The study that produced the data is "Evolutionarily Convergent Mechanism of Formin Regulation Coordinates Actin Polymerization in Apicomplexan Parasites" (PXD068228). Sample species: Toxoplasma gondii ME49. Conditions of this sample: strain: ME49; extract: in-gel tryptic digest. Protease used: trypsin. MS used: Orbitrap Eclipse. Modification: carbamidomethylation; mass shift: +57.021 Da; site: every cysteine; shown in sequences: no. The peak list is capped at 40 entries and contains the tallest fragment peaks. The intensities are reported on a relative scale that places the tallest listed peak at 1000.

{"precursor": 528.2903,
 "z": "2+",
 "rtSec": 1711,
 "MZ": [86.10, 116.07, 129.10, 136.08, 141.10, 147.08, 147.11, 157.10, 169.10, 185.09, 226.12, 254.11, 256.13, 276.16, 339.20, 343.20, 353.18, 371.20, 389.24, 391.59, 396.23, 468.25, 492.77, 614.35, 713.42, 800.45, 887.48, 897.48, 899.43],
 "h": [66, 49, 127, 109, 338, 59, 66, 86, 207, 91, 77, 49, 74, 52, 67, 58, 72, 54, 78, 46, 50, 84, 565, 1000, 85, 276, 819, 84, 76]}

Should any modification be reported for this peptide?
No, there is none to report.

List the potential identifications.
APSSVPQLEK
Match confidence: 99%
Next best: none in contention

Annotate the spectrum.
- y1, 147.11
- y2, 276.16
- y3, 389.24
- y5, 614.35
- y6, 713.42
- y7, 800.45
- y8, 887.48
- y9²⁺, 492.77
- b2, 169.10
- b3, 256.13
- y1-H2O, 129.10
- a2, 141.10
- int PS-CO, 157.10
- int PS, 185.09
- int PQ, 226.12
- int PQL, 339.20
- int PQLE, 468.25
- imm. L/I, 86.10

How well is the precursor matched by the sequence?
The mass error is +0.2 ppm, as the calculated m/z is 528.2902.